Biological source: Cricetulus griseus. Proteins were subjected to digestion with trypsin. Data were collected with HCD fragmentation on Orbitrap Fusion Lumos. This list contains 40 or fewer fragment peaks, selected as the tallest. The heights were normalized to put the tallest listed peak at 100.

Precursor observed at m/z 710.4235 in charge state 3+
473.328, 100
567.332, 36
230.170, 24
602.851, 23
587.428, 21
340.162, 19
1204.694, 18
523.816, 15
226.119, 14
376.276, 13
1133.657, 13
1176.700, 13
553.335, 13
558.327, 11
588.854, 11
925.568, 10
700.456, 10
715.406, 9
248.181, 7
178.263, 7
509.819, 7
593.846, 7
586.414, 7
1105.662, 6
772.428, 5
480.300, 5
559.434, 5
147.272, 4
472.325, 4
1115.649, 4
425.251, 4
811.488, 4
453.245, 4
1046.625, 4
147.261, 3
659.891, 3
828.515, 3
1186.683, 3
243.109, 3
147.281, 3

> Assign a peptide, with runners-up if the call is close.
[+229.1629]-K[+229.1629]PTSSSSAPQNIPK[+229.1629] (prob. 99%)

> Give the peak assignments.
473.328 -> y2, 567.332 -> b7^2+, 230.170 -> intact tag, 602.851 -> b8^2+, 587.428 -> b1, 340.162 -> int PQN, 1204.694 -> b8, 523.816 -> b6^2+, 226.119 -> int PQ, 376.276 -> y1, 1133.657 -> b7, 1176.700 -> a8, 558.327 -> b7-H2O^2+, 925.568 -> y6, 700.456 -> y4, 715.406 -> b10^2+, 593.846 -> b8-H2O^2+, 586.414 -> y3, 1105.662 -> a7, 772.428 -> b11^2+, 480.300 -> b5^2+, 559.434 -> a1, 1115.649 -> b7-H2O, 811.488 -> y5-NH3, 453.245 -> int PQNI, 1046.625 -> b6, 828.515 -> y5, 1186.683 -> b8-H2O, 243.109 -> int QN

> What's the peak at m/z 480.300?
The ion at m/z 480.300 is b5^2+, corresponding to the first 5 residues (KPTSS), charge 2+.

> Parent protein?
Enhancer of mRNA-decapping protein 3 (Edc3, G3HEH3), residues 106 to 119.

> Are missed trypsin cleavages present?
Count: 0.